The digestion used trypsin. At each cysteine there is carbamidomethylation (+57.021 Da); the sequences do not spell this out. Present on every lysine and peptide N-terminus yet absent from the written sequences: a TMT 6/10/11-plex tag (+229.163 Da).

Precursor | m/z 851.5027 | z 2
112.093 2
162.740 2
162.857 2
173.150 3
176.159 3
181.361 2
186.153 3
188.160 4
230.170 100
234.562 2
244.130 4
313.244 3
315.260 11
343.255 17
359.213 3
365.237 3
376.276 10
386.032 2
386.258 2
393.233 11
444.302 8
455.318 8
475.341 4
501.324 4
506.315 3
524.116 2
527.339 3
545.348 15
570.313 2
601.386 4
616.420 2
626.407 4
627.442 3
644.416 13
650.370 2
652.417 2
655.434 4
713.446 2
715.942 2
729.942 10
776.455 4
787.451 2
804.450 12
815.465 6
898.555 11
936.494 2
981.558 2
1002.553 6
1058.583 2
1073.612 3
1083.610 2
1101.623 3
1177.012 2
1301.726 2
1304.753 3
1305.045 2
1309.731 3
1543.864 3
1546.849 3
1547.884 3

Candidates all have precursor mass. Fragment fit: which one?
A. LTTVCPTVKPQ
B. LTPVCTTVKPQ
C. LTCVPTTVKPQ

A, i.e. LTTVCPTVKPQ. The b and y ions that match come to 12 for A, 7 for B and 7 for C.

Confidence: 99%
Annotated peaks: 230.170 = whole tag, 244.130 = y2, 315.260 = a1, 343.255 = b1, 444.302 = b2, 527.339 = b3-H2O, 545.348 = b3, 601.386 = y3, 616.420 = a4, 626.407 = b4-H2O, 644.416 = b4, 655.434 = internal-PTVK, 729.942 = b9^2, 776.455 = a5, 804.450 = b5, 898.555 = y6, 1002.553 = b7, 1058.583 = y7, 1083.610 = b8-H2O, 1101.623 = b8